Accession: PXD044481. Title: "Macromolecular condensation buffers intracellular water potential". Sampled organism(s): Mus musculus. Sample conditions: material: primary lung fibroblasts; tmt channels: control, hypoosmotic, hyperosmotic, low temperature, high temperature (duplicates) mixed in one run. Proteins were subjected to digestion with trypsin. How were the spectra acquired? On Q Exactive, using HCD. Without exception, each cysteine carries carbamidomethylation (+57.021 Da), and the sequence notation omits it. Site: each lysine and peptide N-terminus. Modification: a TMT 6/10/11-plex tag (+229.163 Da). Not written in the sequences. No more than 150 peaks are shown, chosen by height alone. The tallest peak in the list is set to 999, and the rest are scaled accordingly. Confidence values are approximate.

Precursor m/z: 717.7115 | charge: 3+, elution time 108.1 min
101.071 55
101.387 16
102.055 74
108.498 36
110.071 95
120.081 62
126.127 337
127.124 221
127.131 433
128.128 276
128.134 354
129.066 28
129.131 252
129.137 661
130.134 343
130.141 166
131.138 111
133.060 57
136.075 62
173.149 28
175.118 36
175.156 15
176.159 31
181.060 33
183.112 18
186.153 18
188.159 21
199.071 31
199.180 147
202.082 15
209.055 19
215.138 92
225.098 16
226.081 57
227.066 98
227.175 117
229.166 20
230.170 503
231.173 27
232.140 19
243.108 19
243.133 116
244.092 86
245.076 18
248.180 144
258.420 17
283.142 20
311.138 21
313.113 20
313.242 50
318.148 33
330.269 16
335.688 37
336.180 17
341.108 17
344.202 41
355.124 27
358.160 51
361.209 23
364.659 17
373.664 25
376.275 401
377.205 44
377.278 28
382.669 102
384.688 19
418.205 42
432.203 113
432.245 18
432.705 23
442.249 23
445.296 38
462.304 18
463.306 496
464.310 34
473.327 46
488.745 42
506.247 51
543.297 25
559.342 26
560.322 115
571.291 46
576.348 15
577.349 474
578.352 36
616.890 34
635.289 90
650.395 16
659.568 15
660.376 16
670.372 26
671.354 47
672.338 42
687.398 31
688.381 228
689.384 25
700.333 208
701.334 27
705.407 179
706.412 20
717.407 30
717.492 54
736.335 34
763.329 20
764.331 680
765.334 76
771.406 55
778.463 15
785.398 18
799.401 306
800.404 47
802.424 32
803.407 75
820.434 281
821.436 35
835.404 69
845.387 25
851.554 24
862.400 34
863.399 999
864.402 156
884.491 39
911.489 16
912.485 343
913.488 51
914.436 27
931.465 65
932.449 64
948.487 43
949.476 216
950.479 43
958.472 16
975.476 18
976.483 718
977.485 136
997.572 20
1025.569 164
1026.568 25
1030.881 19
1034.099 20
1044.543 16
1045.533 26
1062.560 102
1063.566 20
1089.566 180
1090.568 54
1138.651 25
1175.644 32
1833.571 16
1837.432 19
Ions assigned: 376.275 -> y1, 463.306 -> y2, 577.349 -> y3, 705.407 -> y4, 820.434 -> y5, 949.476 -> y6, 1062.560 -> y7, 1175.644 -> y8, 377.205 -> b1, 506.247 -> b2, 635.289 -> b3, 764.331 -> b4, 863.399 -> b5, 976.483 -> b6, 1089.566 -> b7, 445.296 -> y2-H2O, 559.342 -> y3-H2O, 560.322 -> y3-NH3, 687.398 -> y4-H2O, 688.381 -> y4-NH3, 344.202 -> y4-H2O(2+), 802.424 -> y5-H2O, 803.407 -> y5-NH3, 931.465 -> y6-H2O, 932.449 -> y6-NH3, 1044.543 -> y7-H2O, 1045.533 -> y7-NH3, 442.249 -> b2-CH4SO, 571.291 -> b3-CH4SO, 700.333 -> b4-CH4SO, 799.401 -> b5-CH4SO, 845.387 -> b5-H2O, 912.485 -> b6-CH4SO, 958.472 -> b6-H2O, 1025.569 -> b7-CH4SO, 1138.651 -> b8-CH4SO, 736.335 -> a4, 835.404 -> a5, 948.487 -> a6, 199.180 -> internal LL-CO, 202.082 -> internal NS, 215.138 -> internal LE-CO, 227.066 -> internal ED-H2O, 227.175 -> internal LL, 243.108 -> internal QN, 243.133 -> internal LE, 244.092 -> internal DQ, 245.076 -> internal ED, 358.160 -> internal EEV, 101.071 -> imm Q, 102.055 -> imm E, 230.170 -> whole tag, 126.127 -> reporter, 127.124 -> reporter, 127.131 -> reporter, 128.128 -> reporter, 128.134 -> reporter, 129.131 -> reporter, 129.137 -> reporter, 130.134 -> reporter, 130.141 -> reporter, 131.138 -> reporter, 231.173 -> whole tag M+1, 377.278 -> y1 M+1, 464.310 -> y2 M+1, 578.352 -> y3 M+1, 689.384 -> y4-NH3 M+1, 701.334 -> b4-CH4SO M+1, 706.412 -> y4 M+1, 765.334 -> b4 M+1, 800.404 -> b5-CH4SO M+1, 821.436 -> y5 M+1, 864.402 -> b5 M+1, 913.488 -> b6-CH4SO M+1, 950.479 -> y6 M+1, 977.485 -> b6 M+1, 1026.568 -> b7-CH4SO M+1, 1063.566 -> y7 M+1, 1090.568 -> b7 M+1
Suggested sequence: M[+15.9949]EEEVLLLEDQNSK (99%)
Chemical formula: C86[13C]8H157N19[15N]2O33S
Calculated monoisotopic mass: 2150.1182 Da
Precursor mass error: -2.6 ppm
Share of listed intensity explained: 84%
Cleavages seen: 13 of 13
Order not fixed by the main ion series: none